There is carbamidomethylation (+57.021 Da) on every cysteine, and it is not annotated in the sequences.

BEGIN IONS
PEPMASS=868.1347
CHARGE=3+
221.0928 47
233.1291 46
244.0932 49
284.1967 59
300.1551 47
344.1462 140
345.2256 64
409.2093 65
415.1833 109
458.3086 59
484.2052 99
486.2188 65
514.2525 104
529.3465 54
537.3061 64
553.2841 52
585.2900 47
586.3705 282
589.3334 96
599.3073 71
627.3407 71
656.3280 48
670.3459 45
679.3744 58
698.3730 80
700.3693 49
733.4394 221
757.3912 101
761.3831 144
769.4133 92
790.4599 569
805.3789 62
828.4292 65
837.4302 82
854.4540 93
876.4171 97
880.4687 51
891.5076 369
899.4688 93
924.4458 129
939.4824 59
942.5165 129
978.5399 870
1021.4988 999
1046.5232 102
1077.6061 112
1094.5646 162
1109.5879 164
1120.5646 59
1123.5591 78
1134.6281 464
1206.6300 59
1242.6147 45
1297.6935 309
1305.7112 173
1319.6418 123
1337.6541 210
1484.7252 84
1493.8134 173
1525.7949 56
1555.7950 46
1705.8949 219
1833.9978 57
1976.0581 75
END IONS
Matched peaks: 345.2256 [y3 +AVR] | 458.3086 [y4 +L] | 529.3465 [y5 +A] | 586.3705 [y6 +G] | 733.4394 [y7 +F] | 790.4599 [y8 +G] | 891.5076 [y9 +T] | 978.5399 [y10 +S] | 1077.6061 [y11 +V] | 1134.6281 [y12 +G] | 1297.6935 [y13 +Y] | 1493.8134 [y15 +PV] | 1705.8949 [y17 +PD] | 1833.9978 [y18 +K] | 1976.0581 [y20 +AA] | 284.1967 [b3 +AVI] | 514.2525 [b5 +DD] | 627.3407 [b6 +L] | 698.3730 [b7 +A] | 769.4133 [b8 +A] | 1109.5879 [b11 +KPD] | 1206.6300 [b12 +P] | 1305.7112 [b13 +V] | 1525.7949 [b15 +YG] | 221.0928 [internal YG] | 300.1551 [internal DLA] | 344.1462 [internal IDD] | 409.2093 [internal PDPV] | 415.1833 [internal DDLA]
First choice: AVIDDLAAKPDPVYGVSTGFGALAVR
P(correct): 99%
Modified residues: none
Theoretical neutral mass: 2601.3803 Da
Precursor error: +0.8 ppm
Share of listed intensity explained: 58%
Bonds covered: 19 of 25
Source protein: Histidine ammonia-lyase (hutH, A0ABY3YZB4)
Residues: 43-68
Precursor neutral mass: 2601.382 Da

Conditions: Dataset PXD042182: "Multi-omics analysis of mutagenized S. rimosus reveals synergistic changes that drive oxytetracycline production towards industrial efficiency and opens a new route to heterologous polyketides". Sample origin: Streptomyces rimosus subsp. rimosus. Sample conditions: material: cells. The protease used was trypsin. Mass spectrometer: Q Exactive HF. Multiply charged fragments may be listed at their singly charged m/z, since the data were charge-deconvoluted.